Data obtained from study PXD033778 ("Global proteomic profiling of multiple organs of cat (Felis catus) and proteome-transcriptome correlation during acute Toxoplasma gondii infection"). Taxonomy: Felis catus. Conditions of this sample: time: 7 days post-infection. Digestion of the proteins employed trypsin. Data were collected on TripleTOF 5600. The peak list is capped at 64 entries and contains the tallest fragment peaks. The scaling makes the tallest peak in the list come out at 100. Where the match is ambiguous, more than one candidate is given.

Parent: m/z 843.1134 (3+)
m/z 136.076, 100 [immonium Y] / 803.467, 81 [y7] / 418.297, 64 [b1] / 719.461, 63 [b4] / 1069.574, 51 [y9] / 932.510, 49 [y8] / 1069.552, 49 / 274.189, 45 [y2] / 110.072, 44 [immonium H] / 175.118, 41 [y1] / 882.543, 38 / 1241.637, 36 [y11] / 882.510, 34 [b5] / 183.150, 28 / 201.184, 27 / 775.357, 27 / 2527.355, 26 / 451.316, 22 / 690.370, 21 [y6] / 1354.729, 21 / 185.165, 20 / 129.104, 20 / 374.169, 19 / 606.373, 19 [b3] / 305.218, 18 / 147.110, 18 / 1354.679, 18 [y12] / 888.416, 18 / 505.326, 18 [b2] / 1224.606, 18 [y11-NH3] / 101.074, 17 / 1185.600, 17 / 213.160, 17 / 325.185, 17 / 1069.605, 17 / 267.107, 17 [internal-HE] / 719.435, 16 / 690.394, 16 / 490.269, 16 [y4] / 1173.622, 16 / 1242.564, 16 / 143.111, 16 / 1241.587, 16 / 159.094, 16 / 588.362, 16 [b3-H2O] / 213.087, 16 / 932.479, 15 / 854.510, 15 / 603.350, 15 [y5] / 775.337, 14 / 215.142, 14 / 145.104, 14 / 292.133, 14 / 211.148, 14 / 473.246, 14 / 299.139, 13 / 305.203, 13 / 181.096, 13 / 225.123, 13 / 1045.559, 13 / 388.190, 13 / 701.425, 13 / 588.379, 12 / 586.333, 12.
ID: (+304.21)-ISTLYYQLGDHELSLSEVR
ID confidence: 99%
Modifications: an iTRAQ 8-plex tag on the N-terminus; Monoisotopic mass: 2526.3273 Da; Matched intensity: 49%; Cleavages seen: 15 of 18; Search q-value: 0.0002; From protein: DnaJ homolog subfamily C member 3 (DNAJC3, A0ABI7Y6E4); Location: 228-246; Organism: Felis catus; Precursor neutral mass: 2526.318 Da